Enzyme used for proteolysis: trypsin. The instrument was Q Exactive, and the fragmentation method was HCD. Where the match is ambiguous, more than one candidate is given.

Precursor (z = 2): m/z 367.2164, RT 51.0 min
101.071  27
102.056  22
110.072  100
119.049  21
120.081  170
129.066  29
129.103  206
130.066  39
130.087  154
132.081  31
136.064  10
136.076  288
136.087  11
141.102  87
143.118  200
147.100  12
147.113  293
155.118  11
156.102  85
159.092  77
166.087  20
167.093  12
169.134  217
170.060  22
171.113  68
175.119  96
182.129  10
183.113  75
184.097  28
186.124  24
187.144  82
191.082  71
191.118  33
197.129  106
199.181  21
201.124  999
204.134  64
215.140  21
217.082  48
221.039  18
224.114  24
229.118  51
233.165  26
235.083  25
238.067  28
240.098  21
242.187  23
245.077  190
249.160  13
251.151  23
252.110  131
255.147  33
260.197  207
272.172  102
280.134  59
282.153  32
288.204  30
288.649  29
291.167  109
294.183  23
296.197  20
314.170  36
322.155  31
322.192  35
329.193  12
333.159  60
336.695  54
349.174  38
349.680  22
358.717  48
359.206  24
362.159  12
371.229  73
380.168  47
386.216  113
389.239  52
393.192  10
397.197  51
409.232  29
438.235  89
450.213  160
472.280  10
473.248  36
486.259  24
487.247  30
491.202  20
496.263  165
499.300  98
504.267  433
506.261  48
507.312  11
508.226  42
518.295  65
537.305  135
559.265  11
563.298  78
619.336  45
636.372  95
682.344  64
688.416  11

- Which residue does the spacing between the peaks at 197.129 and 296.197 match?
  The gap comes to 99.068. The residue that fits is valine (V), residue mass 99.068.

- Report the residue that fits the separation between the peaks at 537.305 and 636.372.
  Gap of 99.067 observed, consistent with residue mass 99.068 for valine (V).

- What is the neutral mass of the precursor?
  The value is 732.418 Da, the product of (m/z − 1.00728) and 2.

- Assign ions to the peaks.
  147.113 → y1 +K
204.134 → y2 +G
291.167 → y3 +S
438.235 → y4 +F
537.305 → y5 +V
636.372 → y6 +V
197.129 → b2 +PV
296.197 → b3 +V
129.103 → y1-18
130.087 → y1-17
186.124 → y2-18
169.134 → a2
120.081 → F immonium

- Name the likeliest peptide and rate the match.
  1. PVVFSGK [confident, 99%]

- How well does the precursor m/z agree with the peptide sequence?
  The error is +1.7 ppm, given a calculated m/z of 367.2158.